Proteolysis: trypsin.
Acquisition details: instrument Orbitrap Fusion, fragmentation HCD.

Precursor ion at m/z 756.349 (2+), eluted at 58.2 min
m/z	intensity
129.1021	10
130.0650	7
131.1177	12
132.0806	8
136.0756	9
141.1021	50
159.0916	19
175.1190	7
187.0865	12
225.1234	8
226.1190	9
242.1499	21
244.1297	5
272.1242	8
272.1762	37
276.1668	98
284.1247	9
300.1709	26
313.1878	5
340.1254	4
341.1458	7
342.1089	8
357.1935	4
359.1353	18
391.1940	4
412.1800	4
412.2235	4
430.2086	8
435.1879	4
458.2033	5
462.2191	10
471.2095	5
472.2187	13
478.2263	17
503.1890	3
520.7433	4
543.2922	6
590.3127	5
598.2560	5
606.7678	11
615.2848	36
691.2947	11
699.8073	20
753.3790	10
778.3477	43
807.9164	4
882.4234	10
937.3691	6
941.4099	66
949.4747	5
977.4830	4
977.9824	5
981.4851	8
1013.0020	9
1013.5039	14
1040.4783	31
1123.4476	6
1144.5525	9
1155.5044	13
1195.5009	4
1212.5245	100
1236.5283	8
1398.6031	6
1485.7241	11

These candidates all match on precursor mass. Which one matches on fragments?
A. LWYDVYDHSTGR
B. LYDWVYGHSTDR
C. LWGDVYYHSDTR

C, that is, LWGDVYYHSDTR. Ion types: b and y; matched: 6 for A, 6 for B and 19 for C.

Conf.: 99%
Peak identities: 175.1190 (y1 +R) | 276.1668 (y2 +T) | 391.1940 (y3 +D) | 478.2263 (y4 +S) | 615.2848 (y5 +H) | 778.3477 (y6 +Y) | 941.4099 (y7 +Y) | 471.2095 (y7(2+)) | 1040.4783 (y8 +V) | 520.7433 (y8(2+)) | 1155.5044 (y9 +D) | 1212.5245 (y10 +G) | 606.7678 (y10(2+)) | 1398.6031 (y11 +W) | 699.8073 (y11(2+)) | 300.1709 (b2 +LW) | 357.1935 (b3 +G) | 472.2187 (b4 +D) | 1236.5283 (b10) | 598.2560 (y5-NH3) | 1195.5009 (y10-NH3) | 691.2947 (y11-NH3(2+)) | 272.1762 (a2) | 272.1242 (internal-GDV) | 340.1254 (internal-HSD) | 359.1353 (internal-WGD) | 435.1879 (internal-GDVY) | 458.2033 (internal-WGDV) | 503.1890 (internal-YHSD) | 136.0756 (imm(Y)) | 159.0916 (imm(W))
Apparently also in the isolation window: IQAGPADKPMIYVEYKGEEK (3+), giving 242.1499 (b2) | 313.1878 (b3) | 462.2191 (y4) | 590.3127 (y5) | 753.3790 (y6) | 882.4234 (y7) | 981.4851 (y8) | 1144.5525 (y9) | 1485.7241 (y12)